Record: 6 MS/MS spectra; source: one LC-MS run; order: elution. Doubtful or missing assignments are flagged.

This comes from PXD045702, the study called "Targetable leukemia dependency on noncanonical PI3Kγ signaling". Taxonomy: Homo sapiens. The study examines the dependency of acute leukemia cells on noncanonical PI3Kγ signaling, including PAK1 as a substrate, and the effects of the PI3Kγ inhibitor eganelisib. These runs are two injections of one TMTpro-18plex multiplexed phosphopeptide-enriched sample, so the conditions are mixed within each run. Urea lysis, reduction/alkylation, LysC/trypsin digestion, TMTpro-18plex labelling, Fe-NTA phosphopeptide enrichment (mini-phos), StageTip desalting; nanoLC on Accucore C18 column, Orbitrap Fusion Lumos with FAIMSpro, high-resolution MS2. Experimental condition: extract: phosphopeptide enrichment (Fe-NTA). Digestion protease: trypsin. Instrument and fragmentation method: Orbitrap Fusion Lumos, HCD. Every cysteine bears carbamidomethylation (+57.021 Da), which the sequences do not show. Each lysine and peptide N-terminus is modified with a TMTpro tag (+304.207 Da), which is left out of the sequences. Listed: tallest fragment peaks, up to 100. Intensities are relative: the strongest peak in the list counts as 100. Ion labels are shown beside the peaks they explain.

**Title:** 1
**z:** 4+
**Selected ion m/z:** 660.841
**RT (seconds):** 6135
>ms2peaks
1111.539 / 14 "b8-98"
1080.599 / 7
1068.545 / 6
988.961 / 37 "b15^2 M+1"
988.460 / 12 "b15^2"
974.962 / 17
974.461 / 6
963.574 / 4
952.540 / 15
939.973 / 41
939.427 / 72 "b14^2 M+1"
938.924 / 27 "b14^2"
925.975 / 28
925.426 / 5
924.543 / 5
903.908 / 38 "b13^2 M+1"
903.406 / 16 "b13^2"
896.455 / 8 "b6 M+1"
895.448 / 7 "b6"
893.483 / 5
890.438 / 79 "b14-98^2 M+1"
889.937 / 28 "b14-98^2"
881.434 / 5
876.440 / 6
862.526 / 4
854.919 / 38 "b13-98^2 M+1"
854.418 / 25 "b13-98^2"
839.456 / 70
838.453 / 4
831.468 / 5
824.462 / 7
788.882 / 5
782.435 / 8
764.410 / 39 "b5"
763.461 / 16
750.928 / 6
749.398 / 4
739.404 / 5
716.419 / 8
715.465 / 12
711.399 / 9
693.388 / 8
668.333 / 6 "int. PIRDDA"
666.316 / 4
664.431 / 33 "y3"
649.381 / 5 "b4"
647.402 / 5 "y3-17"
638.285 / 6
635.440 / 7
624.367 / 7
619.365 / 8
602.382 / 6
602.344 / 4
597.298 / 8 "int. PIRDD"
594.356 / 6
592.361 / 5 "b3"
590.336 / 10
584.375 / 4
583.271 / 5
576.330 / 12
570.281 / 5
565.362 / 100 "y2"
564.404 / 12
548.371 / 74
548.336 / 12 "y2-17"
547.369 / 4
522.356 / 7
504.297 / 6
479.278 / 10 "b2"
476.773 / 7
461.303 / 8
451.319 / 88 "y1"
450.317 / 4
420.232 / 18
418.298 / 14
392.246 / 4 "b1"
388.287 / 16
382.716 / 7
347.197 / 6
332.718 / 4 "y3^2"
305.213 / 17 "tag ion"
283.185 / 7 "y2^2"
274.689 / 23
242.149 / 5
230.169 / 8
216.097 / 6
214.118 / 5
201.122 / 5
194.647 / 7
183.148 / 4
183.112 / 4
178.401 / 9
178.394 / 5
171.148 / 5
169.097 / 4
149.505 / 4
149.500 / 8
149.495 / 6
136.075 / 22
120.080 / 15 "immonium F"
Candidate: SSLGDMFS[Phospho]PIRDDAVVNK isolated at M+1
Confidence in the match: 99%
Other possibilities: none found

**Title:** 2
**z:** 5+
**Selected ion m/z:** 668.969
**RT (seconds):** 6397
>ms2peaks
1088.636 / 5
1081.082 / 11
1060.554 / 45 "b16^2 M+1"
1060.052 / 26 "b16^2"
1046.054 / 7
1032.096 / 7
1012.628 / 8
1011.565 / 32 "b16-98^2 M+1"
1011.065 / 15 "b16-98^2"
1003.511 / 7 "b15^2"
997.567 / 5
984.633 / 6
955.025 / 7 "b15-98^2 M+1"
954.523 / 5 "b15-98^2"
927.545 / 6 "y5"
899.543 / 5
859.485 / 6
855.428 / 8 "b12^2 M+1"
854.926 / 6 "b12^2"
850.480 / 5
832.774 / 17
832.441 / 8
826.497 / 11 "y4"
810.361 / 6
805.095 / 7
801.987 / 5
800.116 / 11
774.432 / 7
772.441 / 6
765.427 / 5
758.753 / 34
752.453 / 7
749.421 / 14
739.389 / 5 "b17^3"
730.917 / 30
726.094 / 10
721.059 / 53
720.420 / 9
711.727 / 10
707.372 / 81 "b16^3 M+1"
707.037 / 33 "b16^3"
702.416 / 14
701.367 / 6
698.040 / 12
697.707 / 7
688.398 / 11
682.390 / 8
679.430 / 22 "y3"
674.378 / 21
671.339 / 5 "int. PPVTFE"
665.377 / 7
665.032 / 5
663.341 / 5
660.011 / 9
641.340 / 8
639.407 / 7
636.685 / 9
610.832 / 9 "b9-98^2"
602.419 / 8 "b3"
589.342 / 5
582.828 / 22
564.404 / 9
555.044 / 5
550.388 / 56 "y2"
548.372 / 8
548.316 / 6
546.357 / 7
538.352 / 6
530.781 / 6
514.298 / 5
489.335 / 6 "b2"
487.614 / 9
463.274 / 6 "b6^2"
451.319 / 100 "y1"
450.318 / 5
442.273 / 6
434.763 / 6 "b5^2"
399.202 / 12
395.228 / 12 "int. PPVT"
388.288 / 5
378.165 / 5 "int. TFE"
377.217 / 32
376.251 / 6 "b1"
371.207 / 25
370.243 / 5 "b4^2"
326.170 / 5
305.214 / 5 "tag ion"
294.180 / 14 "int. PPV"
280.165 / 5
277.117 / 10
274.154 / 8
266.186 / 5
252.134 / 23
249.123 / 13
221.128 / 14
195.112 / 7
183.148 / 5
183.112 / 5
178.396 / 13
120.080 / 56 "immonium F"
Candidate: ALLHEGPES[Phospho]PHRPSLIPPVTFEVK isolated at M+2
Confidence in the match: 99%
Other possibilities: none found

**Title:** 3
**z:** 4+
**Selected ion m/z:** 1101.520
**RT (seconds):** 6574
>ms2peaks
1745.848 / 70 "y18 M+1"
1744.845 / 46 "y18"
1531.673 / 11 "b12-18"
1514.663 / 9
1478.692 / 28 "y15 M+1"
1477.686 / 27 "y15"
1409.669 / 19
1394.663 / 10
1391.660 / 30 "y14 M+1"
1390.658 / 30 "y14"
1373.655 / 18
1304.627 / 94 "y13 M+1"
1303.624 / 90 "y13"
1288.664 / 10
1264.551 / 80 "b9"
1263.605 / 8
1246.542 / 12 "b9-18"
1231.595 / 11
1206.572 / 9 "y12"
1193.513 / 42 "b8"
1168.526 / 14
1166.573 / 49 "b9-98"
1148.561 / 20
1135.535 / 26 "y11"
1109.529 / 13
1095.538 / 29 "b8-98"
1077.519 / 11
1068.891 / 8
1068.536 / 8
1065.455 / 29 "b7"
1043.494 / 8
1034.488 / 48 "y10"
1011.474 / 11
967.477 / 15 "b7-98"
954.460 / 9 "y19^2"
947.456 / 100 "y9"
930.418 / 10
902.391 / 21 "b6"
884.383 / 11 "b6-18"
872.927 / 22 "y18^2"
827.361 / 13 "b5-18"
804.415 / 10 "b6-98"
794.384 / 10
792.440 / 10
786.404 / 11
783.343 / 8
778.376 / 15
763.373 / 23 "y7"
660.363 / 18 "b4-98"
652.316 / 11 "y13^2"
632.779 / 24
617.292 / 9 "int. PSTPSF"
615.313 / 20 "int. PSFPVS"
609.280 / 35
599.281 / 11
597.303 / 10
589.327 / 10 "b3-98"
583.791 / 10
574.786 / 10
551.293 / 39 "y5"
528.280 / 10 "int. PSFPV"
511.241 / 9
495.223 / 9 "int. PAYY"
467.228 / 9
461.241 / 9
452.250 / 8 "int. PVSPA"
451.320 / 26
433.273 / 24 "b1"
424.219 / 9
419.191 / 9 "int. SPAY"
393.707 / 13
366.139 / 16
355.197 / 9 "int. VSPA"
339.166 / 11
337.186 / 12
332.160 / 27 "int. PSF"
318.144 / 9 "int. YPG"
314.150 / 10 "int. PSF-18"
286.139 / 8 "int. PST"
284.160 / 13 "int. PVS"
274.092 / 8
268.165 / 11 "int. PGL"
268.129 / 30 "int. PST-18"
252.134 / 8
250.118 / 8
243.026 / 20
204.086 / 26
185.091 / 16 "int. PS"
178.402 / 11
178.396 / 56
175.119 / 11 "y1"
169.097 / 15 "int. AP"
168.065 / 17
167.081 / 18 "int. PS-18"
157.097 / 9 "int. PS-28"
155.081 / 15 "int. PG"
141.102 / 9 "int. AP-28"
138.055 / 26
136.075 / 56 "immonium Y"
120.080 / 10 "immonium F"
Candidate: QS[Phospho]SASGYQAPSTPSFPVSPAYYPGLSSPATSPSPDSAAFR isolated at M+1
Confidence in the match: 60%
Other possibilities: QSS[Phospho]ASGYQAPSTPSFPVSPAYYPGLSSPATSPSPDSAAFR isolated at M+1, 35%

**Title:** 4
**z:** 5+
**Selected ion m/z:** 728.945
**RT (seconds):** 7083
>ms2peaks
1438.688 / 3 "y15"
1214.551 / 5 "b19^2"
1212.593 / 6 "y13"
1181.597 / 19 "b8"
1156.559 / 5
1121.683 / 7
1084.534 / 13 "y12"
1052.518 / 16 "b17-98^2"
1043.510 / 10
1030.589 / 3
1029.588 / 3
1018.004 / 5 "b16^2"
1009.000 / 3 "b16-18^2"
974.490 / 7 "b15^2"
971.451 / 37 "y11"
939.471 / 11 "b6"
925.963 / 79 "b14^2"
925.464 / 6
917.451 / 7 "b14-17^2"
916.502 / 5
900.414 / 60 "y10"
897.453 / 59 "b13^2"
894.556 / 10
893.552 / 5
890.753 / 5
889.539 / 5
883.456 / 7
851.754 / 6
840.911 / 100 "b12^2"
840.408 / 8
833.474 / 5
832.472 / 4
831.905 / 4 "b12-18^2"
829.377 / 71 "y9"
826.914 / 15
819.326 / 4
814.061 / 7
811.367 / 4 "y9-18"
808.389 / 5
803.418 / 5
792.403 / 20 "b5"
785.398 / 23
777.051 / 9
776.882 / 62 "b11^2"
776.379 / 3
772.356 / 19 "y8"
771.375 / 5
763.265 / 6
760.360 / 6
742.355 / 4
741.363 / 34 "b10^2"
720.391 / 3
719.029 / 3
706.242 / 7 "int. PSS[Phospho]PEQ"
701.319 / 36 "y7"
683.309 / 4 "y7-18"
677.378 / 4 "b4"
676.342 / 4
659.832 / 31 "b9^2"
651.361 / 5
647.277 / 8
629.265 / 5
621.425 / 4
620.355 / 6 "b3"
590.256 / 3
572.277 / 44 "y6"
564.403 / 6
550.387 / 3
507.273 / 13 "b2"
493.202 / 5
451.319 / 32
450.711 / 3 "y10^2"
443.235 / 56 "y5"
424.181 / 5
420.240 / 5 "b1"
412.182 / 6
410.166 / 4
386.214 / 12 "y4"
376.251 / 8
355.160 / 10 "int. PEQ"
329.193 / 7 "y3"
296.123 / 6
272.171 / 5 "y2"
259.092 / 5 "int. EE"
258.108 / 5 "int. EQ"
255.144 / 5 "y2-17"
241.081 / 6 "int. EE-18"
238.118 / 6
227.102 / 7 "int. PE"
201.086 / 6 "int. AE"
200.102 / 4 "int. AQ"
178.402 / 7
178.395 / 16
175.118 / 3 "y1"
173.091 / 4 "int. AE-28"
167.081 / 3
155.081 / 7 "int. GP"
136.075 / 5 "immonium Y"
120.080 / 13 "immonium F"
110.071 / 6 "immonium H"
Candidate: DSLGDFIEHYAQLGPSS[Phospho]PEQLAAGAEEGGGPR isolated at M+1
Confidence in the match: 90%
Other possibilities: DSLGDFIEHYAQLGPS[Phospho]SPEQLAAGAEEGGGPR isolated at M+1, 10%

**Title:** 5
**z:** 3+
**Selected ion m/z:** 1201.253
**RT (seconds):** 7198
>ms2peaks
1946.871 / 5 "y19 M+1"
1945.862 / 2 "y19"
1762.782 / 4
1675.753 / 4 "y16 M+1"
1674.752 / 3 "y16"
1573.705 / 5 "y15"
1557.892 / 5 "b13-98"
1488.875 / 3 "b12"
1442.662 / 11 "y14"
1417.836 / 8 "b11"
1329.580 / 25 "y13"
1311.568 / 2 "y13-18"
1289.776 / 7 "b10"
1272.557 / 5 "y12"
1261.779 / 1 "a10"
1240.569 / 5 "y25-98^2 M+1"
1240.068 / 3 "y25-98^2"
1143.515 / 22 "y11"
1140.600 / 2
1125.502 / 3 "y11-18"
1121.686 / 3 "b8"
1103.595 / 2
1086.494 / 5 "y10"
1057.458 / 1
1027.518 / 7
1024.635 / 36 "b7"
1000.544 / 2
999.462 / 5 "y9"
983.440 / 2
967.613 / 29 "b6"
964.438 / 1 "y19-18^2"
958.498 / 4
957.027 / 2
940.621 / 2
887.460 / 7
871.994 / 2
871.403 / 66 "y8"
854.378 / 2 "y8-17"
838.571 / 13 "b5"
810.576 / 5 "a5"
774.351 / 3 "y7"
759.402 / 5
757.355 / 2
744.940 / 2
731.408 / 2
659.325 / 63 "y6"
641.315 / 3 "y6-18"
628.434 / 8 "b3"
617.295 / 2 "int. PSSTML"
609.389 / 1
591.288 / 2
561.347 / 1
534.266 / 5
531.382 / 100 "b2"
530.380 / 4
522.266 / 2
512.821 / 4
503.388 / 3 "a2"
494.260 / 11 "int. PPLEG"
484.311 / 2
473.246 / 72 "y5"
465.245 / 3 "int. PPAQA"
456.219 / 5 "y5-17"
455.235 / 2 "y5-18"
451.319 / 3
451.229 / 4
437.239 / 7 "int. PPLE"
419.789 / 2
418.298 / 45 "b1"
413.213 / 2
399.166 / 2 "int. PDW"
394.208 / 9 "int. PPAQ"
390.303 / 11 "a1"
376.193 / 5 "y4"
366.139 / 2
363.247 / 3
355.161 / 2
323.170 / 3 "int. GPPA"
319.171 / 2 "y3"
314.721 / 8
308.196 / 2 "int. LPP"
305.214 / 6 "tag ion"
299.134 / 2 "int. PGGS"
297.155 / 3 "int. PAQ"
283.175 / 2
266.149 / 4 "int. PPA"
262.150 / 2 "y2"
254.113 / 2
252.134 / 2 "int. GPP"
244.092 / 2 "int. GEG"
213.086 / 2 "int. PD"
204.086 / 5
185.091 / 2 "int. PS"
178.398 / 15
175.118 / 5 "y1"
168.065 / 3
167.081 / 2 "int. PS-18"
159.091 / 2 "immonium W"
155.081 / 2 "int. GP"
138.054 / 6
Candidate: ILPPLEGPPAQAS[Phospho]PSSTMLGEGSQPDWPGGSR isolated at M+1
Confidence in the match: 85%
Other possibilities: ILPPLEGPPAQASPSS[Phospho]TMLGEGSQPDWPGGSR isolated at M+1, 5%; ILPPLEGPPAQASPS[Phospho]STMLGEGSQPDWPGGSR isolated at M+1, 5%

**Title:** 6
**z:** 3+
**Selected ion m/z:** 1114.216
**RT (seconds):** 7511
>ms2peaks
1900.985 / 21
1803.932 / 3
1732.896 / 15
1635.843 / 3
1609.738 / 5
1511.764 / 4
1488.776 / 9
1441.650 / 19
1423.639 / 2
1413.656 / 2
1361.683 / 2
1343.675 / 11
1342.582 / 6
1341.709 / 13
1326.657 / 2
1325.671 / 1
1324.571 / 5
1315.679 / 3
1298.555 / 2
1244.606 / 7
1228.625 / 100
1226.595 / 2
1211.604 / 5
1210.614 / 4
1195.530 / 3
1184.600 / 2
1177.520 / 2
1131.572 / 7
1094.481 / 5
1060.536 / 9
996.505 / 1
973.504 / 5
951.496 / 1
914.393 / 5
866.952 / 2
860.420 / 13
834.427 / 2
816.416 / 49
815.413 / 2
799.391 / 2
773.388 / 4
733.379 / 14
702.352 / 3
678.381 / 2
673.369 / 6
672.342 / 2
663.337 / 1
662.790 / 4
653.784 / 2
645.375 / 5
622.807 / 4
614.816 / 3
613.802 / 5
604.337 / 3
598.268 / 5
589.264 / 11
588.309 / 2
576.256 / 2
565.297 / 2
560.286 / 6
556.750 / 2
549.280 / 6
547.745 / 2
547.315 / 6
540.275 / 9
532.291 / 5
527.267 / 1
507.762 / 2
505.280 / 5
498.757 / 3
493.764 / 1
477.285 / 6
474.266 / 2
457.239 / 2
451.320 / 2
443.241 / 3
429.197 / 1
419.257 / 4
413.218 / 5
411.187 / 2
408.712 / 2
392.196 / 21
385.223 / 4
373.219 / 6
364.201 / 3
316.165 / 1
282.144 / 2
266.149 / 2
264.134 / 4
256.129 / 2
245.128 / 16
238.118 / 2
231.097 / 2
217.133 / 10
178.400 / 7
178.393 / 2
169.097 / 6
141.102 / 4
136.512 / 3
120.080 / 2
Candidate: no confident match